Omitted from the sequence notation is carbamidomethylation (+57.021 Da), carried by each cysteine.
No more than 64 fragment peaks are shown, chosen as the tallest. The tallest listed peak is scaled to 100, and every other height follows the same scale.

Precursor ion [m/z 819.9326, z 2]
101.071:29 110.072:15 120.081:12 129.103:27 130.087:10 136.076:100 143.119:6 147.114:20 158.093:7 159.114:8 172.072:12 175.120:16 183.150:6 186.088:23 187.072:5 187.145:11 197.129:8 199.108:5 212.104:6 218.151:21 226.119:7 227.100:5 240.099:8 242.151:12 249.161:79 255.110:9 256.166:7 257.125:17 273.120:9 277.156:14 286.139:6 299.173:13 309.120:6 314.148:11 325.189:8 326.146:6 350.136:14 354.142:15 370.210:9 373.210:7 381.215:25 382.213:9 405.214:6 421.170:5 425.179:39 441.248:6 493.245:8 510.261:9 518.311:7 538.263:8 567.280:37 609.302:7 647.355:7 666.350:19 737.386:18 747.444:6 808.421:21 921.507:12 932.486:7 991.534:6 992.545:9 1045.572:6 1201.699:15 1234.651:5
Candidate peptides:
  YIQGANALAAVGEYAK | 99%
PTMs: none
Formula: C74H115N19O23
Matched intensity: 65%
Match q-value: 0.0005
Residues the ladder does not order: Y1-I2, G4-N6
Peak identities: 136.076 is immonium Y, 249.161 is a2, 567.280 is y5, 101.071 is immonium Q, 129.103 is y1-18, 381.215 is y3, 186.088 is QG internal, 218.151 is y2, 808.421 is y8, 147.114 is y1, 666.350 is y6, 737.386 is y7, 257.125 is QGA internal, 350.136 is GEY internal, 277.156 is b2, 299.173 is IQG internal, 242.151 is IQ internal, 921.507 is y9, 314.148 is GANA internal, 130.087 is y1-17, 510.261 is y4, 370.210 is IQGA internal, 992.545 is y10, 256.166 is ALA internal, 158.093 is QG-28 internal, 405.214 is b3, 286.139 is VGE internal, 1234.651 is y13, 421.170 is GEYA internal, 187.072 is GE internal

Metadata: Digested with trypsin. Instrument = LTQ Orbitrap Elite; fragmentation = HCD.